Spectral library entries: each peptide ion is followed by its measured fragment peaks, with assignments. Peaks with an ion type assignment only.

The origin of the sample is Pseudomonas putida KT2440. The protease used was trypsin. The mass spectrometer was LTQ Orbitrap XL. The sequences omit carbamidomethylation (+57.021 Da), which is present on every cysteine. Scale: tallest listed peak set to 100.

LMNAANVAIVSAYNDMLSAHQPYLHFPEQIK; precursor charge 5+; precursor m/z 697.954
#1 449.746[15%] y7^2
#2 614.354[96%] y5
#3 615.288[57%] b6
#4 714.359[60%] b7
#5 761.417[40%] y6
#6 768.369[51%] b8-17
#7 777.712[15%] y19^3
#8 778.048[41%] y19^3 13C
#9 785.391[90%] b8
#10 830.396[59%] y21^3
#11 847.933[56%] y14^2
#12 848.441[68%] y14^2 13C
#13 898.483[56%] b9
#14 904.479[50%] y15^2
#15 970.001[17%] y16^2
#16 1084.539[96%] y18^2
#17 1166.060[14%] y19^2
#18 1271.677[100%] y10
Match probability: 90%